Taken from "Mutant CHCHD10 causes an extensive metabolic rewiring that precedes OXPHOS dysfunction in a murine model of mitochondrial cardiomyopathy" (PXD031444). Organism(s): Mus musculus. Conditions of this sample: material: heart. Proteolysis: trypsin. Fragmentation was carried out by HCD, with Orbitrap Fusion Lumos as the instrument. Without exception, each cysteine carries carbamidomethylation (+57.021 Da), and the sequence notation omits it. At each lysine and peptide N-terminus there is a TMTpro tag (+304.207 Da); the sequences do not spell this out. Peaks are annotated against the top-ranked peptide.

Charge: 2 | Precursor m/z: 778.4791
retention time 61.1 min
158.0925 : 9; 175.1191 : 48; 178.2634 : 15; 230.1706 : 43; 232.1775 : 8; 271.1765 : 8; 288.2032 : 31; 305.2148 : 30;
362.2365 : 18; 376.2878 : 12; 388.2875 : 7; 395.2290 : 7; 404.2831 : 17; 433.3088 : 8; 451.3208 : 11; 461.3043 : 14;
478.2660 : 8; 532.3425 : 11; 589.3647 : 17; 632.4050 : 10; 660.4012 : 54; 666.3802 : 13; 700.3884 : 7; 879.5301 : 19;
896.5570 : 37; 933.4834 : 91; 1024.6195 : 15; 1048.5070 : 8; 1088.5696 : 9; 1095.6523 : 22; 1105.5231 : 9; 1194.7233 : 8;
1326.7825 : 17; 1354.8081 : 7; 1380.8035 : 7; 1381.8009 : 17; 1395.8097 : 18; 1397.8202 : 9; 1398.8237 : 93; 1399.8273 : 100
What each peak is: y1 at 175.1191, y2 at 288.2032, y8 at 896.5570, y10 at 1024.6195, y11 at 1095.6523, y12 at 1194.7233, b1 at 362.2365, b2 at 461.3043, b3 at 532.3425, b4 at 589.3647, b5 at 660.4012, y1-NH3 at 158.0925, y2-NH3 at 271.1765, y8-NH3 at 879.5301, a2 at 433.3088, a5 at 632.4050, PPTV internal at 395.2290, whole tag at 305.2148
Candidates, best first:
1. GVAGAPPTVTLLR, 0.99
Calculated mass: 1554.9418 Da
Error: +1.2 ppm
Cleavages seen: 7 of 12
Observed mass: 1554.944 Da
Order taken from the database: P6-L11